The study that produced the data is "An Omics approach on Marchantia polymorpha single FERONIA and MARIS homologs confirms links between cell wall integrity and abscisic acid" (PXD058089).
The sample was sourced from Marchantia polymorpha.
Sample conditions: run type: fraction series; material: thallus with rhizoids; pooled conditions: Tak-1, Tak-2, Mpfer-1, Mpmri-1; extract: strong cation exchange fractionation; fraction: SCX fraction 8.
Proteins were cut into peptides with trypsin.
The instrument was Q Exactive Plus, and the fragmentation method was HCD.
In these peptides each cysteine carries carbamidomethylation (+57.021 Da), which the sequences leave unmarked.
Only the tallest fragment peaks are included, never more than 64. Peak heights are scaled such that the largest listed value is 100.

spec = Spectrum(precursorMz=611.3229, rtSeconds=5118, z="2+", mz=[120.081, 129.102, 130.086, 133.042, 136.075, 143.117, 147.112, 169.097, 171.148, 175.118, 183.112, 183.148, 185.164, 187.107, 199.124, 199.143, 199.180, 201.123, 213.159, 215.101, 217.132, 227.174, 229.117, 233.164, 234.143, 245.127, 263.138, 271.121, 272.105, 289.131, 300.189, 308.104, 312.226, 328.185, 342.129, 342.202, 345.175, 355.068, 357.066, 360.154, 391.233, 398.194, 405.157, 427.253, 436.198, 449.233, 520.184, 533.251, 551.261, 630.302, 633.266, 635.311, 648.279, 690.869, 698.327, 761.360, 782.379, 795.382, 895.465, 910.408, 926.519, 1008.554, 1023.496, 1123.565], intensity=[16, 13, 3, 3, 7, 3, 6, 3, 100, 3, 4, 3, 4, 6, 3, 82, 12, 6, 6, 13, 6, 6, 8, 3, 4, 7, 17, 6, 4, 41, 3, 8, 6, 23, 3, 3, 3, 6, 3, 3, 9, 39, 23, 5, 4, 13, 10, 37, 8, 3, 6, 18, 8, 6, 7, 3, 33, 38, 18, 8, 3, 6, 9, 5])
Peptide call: VVLDPFCKPF [very high, 99%]
Elemental formula: C59H88N12O14S; Monoisotopic mass: 1220.6264 Da; Precursor error: +4.0 ppm; Explained intensity: 68%; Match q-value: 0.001; Neutral mass: 1220.631 Da; Peptide ends: one end was not made by the enzyme
Marked peaks: {"F immonium": 120.081, "C(cam) immonium": 133.042, "a2": 171.148, "internal-VL-CO": 185.164, "b2": 199.143, "internal-LD-CO": 201.123, "internal-VL": 213.159, "internal-LD": 229.117, "y2-H2O": 245.127, "y2": 263.138, "internal-CK": 289.131, "internal-FC": 308.104, "b3": 312.226, "internal-VLD": 328.185, "internal-DPF": 360.154, "y3": 391.233, "y6^2+": 398.194, "internal-PFC": 405.157, "b4": 427.253, "internal-FCK": 436.198, "internal-DPFC": 520.184, "y4-H2O": 533.251, "y4": 551.261, "internal-PFCKP": 630.302, "y5": 698.327, "y6": 795.382, "y7": 910.408, "y8": 1023.496}